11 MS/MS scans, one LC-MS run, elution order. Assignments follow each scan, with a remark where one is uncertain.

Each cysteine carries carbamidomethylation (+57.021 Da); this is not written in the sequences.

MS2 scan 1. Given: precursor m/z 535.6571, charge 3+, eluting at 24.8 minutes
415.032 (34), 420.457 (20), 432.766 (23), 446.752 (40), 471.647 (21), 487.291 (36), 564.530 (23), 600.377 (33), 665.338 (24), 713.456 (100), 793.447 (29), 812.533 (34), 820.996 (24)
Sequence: HIQAGASKVIITAPAK
ID confidence: fairly high, 90%
Marked peaks:
415.032 (34) (unknown), 420.457 (20) (unknown), 432.766 (23) (unknown), 446.752 (40) (b9^2), 471.647 (21) (unknown), 487.291 (36) (y5), 564.530 (23) (unknown), 600.377 (33) (y6), 665.338 (24) (b7), 713.456 (100) (y7), 793.447 (29) (b8), 812.533 (34) (y8), 820.996 (24) (unknown)

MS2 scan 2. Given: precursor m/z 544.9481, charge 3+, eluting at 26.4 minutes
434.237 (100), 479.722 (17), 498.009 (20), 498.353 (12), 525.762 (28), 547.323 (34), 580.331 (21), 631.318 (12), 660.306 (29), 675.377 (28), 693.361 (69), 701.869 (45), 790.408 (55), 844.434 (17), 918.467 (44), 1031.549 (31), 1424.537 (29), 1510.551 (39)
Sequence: TEQDKLQDQISTAR
ID confidence: high, 99%
Marked peaks:
434.237 (100) (y4), 479.722 (17) (b8^2), 498.009 (20) (unknown), 498.353 (12) (unknown), 525.762 (28) (unknown), 547.323 (34) (y5), 580.331 (21) (y10^2), 631.318 (12) (unknown), 660.306 (29) (unknown), 675.377 (28) (y6), 693.361 (69) (y12-NH3^2), 701.869 (45) (y12^2), 790.408 (55) (y7), 844.434 (17) (unknown), 918.467 (44) (y8), 1031.549 (31) (y9), 1424.537 (29) (unknown), 1510.551 (39) (unknown)

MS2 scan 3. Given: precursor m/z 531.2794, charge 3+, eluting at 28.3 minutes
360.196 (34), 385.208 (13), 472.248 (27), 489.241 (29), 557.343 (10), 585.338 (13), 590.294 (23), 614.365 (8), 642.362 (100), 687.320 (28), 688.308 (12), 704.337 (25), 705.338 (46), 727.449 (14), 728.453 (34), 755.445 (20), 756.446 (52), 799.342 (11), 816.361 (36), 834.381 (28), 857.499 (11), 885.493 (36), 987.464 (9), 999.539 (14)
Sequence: unassigned
Part of the spectrum fits: RLDSIGLENTEANR (3+), giving 472.248 b4, 489.241 y4, 585.338 b5, 642.362 b6, 704.337 y6, 755.445 b7

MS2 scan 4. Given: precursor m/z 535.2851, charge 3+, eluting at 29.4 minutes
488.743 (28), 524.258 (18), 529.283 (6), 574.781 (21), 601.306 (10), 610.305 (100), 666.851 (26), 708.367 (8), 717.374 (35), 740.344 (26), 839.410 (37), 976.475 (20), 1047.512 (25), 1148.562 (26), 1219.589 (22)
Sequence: GITIATAHVEYETAK
ID confidence: high, 99%
Marked peaks:
488.743 (28) (y8^2), 524.258 (18) (y9^2), 529.283 (6) (precursor-H2O^3), 574.781 (21) (y10^2), 601.306 (10) (y11-H2O^2), 610.305 (100) (y11^2), 666.851 (26) (y12^2), 708.367 (8) (y13-H2O^2), 717.374 (35) (y13^2), 740.344 (26) (y6), 839.410 (37) (y7), 976.475 (20) (y8), 1047.512 (25) (y9), 1148.562 (26) (y10), 1219.589 (22) (y11)

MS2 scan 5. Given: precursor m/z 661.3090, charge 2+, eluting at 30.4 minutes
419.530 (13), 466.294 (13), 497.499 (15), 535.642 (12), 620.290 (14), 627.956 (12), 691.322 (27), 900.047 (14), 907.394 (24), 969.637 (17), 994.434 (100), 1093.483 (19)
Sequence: DLVSSEAMANER
ID confidence: fairly high, 90%
Marked peaks:
419.530 (13) (unknown), 466.294 (13) (unknown), 497.499 (15) (unknown), 535.642 (12) (unknown), 620.290 (14) (y5), 627.956 (12) (unknown), 691.322 (27) (y6), 900.047 (14) (unknown), 907.394 (24) (y8), 969.637 (17) (unknown), 994.434 (100) (y9), 1093.483 (19) (y10)

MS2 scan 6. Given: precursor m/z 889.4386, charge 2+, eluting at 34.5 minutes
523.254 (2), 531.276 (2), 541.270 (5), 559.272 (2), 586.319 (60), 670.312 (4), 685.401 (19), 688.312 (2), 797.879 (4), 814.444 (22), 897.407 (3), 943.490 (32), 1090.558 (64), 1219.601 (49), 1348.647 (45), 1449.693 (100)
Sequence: GTGITEEFEEVPVQSR
ID confidence: fairly high, 90%
Marked peaks:
523.254 (2) (unknown), 531.276 (2) (a6), 541.270 (5) (b6-H2O), 559.272 (2) (b6), 586.319 (60) (unknown), 670.312 (4) (b7-H2O), 685.401 (19) (y6), 688.312 (2) (b7), 797.879 (4) (unknown), 814.444 (22) (y7), 897.407 (3) (unknown), 943.490 (32) (y8), 1090.558 (64) (y9), 1219.601 (49) (y10), 1348.647 (45) (y11), 1449.693 (100) (y12)

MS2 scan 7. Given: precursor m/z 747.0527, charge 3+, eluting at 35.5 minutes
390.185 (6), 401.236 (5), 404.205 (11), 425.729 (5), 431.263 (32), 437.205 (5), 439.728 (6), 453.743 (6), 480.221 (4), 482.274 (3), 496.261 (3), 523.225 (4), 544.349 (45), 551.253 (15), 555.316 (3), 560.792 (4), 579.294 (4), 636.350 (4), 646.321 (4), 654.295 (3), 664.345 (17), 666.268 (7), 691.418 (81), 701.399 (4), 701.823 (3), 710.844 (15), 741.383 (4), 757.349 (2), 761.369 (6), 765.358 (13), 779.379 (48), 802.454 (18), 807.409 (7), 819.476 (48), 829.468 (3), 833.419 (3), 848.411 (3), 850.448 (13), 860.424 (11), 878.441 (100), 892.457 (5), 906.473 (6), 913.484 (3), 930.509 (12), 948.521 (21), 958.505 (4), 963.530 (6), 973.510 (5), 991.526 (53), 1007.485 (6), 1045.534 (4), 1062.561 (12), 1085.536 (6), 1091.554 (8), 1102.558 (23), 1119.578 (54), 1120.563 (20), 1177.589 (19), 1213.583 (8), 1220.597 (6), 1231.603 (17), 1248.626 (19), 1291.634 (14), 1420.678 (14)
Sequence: not identified

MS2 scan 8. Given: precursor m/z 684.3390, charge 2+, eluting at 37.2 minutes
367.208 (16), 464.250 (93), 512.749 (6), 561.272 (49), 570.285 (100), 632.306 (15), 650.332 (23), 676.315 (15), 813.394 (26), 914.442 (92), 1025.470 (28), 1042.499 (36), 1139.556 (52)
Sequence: DLPQTYWPYGK
ID confidence: high, 99%
Marked peaks:
367.208 (16) (unknown), 464.250 (93) (y4), 512.749 (6) (y8-H2O^2), 561.272 (49) (y9-H2O^2), 570.285 (100) (y9^2), 632.306 (15) (unknown), 650.332 (23) (y5), 676.315 (15) (unknown), 813.394 (26) (y6), 914.442 (92) (y7), 1025.470 (28) (y8-NH3), 1042.499 (36) (y8), 1139.556 (52) (y9)

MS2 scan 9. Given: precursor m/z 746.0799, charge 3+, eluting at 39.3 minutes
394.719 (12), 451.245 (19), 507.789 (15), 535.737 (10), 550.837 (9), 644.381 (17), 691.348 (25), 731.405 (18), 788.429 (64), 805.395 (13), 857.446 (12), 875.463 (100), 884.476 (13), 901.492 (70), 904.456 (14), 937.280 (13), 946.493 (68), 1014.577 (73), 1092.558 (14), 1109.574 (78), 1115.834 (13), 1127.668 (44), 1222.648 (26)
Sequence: QTHPNLPLILYASGSGGLLER
ID confidence: fairly high, 90%
Marked peaks:
394.719 (12) (y8^2), 451.245 (19) (b8^2), 507.789 (15) (b9^2), 535.737 (10) (unknown), 550.837 (9) (unknown), 644.381 (17) (y6), 691.348 (25) (b6), 731.405 (18) (y7), 788.429 (64) (y8), 805.395 (13) (unknown), 857.446 (12) (y9-H2O), 875.463 (100) (y9), 884.476 (13) (b8-NH3), 901.492 (70) (b8), 904.456 (14) (unknown), 937.280 (13) (unknown), 946.493 (68) (y10), 1014.577 (73) (b9), 1092.558 (14) (unknown), 1109.574 (78) (y11), 1115.834 (13) (unknown), 1127.668 (44) (b10), 1222.648 (26) (y12)

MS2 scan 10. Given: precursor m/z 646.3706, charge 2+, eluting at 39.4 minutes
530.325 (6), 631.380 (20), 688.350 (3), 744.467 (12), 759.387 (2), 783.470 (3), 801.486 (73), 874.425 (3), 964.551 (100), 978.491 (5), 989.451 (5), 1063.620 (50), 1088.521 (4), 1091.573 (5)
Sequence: EVVYGLTEILR
ID confidence: high, 99%
Marked peaks:
530.325 (6) (unknown), 631.380 (20) (y5), 688.350 (3) (unknown), 744.467 (12) (y6), 759.387 (2) (unknown), 783.470 (3) (y7-H2O), 801.486 (73) (y7), 874.425 (3) (unknown), 964.551 (100) (y8), 978.491 (5) (unknown), 989.451 (5) (unknown), 1063.620 (50) (y9), 1088.521 (4) (unknown), 1091.573 (5) (unknown)

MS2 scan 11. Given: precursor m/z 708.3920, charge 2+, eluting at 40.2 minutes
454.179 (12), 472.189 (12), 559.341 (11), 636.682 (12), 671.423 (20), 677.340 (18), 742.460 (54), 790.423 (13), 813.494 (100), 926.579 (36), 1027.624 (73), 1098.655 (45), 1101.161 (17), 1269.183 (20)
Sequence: EGMATLAALNVLGR
ID confidence: fairly high, 90%
Marked peaks:
454.179 (12) (unknown), 472.189 (12) (b5-H2O), 559.341 (11) (unknown), 636.682 (12) (unknown), 671.423 (20) (y6), 677.340 (18) (unknown), 742.460 (54) (y7), 790.423 (13) (unknown), 813.494 (100) (y8), 926.579 (36) (y9), 1027.624 (73) (y10), 1098.655 (45) (y11), 1101.161 (17) (unknown), 1269.183 (20) (unknown)

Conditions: The sample is from Arabidopsis thaliana. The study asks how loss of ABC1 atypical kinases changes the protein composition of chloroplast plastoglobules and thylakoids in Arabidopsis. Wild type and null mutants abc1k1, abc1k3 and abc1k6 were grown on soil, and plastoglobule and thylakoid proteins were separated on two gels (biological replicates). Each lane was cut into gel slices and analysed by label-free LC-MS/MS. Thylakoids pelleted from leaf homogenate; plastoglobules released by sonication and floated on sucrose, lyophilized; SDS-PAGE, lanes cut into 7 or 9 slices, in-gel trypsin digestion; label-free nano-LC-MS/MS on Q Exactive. Recorded for this sample: strain: Col-0; time: 2.5 weeks growth; medium: soil, 16 hour photoperiod. Proteolysis was carried out with trypsin. For these measurements the instrument was Q Exactive.